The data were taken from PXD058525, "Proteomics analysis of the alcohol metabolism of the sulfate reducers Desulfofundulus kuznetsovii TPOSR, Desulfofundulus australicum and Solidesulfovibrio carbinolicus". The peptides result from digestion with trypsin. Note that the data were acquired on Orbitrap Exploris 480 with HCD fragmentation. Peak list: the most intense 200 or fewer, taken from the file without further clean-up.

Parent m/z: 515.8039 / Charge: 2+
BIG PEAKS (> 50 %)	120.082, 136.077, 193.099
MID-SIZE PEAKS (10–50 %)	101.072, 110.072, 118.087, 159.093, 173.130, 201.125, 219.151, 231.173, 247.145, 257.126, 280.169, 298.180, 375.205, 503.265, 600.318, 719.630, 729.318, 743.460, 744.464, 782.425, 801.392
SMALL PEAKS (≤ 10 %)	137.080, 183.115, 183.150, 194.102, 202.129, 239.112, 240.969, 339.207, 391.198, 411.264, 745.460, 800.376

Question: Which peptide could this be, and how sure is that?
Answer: FVQQPLSLV 99%

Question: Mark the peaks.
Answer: imm(F) (120.082) | y1 (118.087) | int QQ (257.126) | int LS (201.125) | b4 (503.265) | b3 (375.205) | y2 (231.173) | a2 (219.151) | int LS-CO (173.130) | int PLS-H2O (280.169) | b2 (247.145) | int PLS (298.180) | imm(Q) (101.072) | b5 (600.318) | b7-H2O (782.425) | int LS isotope (202.129) | int PLSL (411.264) | int LS-H2O (183.115) | int QPL (339.207)

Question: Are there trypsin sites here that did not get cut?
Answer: No missed sites.

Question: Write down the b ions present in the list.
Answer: b2, b3, b4 and b5.